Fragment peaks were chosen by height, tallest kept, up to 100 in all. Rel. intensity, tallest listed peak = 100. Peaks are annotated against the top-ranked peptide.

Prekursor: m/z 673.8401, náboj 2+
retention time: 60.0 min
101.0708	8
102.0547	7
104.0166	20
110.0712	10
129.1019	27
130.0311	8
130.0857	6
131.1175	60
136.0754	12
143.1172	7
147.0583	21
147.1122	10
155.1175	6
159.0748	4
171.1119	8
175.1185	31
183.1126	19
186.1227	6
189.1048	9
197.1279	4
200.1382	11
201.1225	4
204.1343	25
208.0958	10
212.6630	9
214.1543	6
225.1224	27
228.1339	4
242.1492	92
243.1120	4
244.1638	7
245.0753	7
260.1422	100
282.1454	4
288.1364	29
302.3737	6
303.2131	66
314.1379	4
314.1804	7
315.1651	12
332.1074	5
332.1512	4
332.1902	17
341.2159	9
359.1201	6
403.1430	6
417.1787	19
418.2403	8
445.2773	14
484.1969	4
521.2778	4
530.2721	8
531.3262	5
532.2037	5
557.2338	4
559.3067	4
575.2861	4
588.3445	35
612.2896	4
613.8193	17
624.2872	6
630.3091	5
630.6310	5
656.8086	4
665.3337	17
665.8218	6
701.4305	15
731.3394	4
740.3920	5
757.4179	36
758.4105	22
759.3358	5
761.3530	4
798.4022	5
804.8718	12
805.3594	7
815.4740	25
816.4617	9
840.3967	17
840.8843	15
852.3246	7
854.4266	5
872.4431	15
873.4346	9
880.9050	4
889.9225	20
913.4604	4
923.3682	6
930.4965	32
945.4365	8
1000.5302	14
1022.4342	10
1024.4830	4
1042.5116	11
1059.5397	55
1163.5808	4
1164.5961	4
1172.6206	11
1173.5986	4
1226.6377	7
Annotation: 175.1185 = y1 +R, 303.2131 = y2 +K, 418.2403 = y3 +D, 531.3262 = y4 +I, 588.3445 = y5 +G, 701.4305 = y6 +L, 815.4740 = y7 +N, 930.4965 = y8 +D, 1059.5397 = y9 +E, 530.2721 = y9++, 1172.6206 = y10 +L, 288.1364 = b2 +C(+71.04)L, 417.1787 = b3 +E, 532.2037 = b4 +D, 759.3358 = b6 +NL, 1042.5116 = y9-NH3, 147.0583 = a1, 260.1422 = a2, 731.3394 = a6, 359.1201 = internal-EDN, 102.0547 = immonium E
Possible peptides:
#1 C(+71.04)LEDNLGIDKR (90%)
Modified residues: propionamide on C1; Elemental formula: C55H95N17O20S; Error: -0.3 ppm; Explained intensity: 37%; Bond coverage: 10 of 10; Observed mass: 1345.666 Da; Order taken from the database: none

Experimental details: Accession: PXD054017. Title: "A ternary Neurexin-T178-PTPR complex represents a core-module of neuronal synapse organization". The study covers Mus musculus and Rattus norvegicus. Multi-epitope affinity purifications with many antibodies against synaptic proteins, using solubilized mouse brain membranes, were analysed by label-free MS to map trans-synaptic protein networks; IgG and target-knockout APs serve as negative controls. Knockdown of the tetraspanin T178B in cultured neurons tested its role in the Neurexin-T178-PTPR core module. Conditions of this sample: material: brain membrane fraction; treatment: none (input membranes); method: Q Exactive HF-X, HCD top25. Proteolysis was carried out with trypsin. Precursor fragmentation: HCD.